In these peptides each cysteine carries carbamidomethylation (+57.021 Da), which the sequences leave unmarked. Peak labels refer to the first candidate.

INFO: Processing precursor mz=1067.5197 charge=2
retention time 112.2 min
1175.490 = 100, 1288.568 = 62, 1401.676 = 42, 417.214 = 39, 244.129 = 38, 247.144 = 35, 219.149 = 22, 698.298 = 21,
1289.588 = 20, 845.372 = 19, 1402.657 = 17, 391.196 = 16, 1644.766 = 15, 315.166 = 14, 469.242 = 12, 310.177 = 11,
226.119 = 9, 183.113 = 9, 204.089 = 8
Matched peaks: 310.177 = y2 +YK, 698.298 = y6, 845.372 = y7 +F, 1175.490 = y11, 1288.568 = y12 +L, 1401.676 = y13 +L, 1644.766 = y16 +ATA, 247.144 = b2 +FV, 391.196 = b4 +SG, 219.149 = a2, 226.119 = VSG-H2O internal, 244.129 = VSG internal, 315.166 = SGVA internal
Possible sequences:
  FVSGVATALLGSGEFSGDEYK (prob. 0.90)
Mods: none
Chemical formula: C96H144N22O33
Explained intensity: 79%
Bonds covered: 9 of 20
Measured neutral mass: 2133.025 Da
Order not shown by the fragments: F1-V2, S3-G4, A6-A8, G11-E14, S16-E19, Y20-K21

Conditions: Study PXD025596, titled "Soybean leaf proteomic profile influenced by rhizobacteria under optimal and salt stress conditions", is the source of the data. Source species: Glycine max. The sample: material: leaf; setting: growth chamber, vermiculite; time: 28 days after planting. enzyme=trypsin. Acquisition was done on Q Exactive HF.